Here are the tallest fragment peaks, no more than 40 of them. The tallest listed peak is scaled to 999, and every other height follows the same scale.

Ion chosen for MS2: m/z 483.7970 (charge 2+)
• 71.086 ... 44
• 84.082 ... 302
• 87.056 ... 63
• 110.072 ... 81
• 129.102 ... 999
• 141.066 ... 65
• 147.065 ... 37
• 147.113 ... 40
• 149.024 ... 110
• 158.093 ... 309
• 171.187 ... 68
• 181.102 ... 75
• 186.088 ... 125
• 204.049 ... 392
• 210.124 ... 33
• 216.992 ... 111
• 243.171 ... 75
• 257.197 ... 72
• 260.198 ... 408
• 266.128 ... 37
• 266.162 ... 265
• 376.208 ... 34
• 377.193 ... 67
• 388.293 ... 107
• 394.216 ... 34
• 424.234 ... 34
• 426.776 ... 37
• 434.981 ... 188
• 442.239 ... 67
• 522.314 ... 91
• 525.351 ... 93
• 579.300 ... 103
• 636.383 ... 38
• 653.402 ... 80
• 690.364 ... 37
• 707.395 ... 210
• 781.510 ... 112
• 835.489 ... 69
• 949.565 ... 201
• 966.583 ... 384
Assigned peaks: y2 +KL at 260.198; y3 +K at 388.293; y4 +H at 525.351; y5 +Q at 653.402; y6 +K at 781.510; y7^2 +A at 426.776; b2 +NA at 186.088; b4 +KQ at 442.239; b5 +H at 579.300; b6 +K at 707.395; b7 +K at 835.489; y2-17 at 243.171; y5-17 at 636.383; b4-18 at 424.234; b6-17 at 690.364; a1 at 87.056; a2 at 158.093; prec at 966.583; internal KQHK at 522.314; imm(K-17) at 84.082; imm(H) at 110.072
Assignment: NAKQHKKL
Confidence: 99%
Intensity explained: 50%; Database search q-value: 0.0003; Protein match: Nibrin (NBN, O60934); Residues: 231-238; Order not fixed by the main ion series: none

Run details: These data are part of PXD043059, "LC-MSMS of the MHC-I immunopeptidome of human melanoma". In terms of species, the sample is from Homo sapiens. The peptides were analyzed without enzymatic digestion. Source instrument: orbitrap.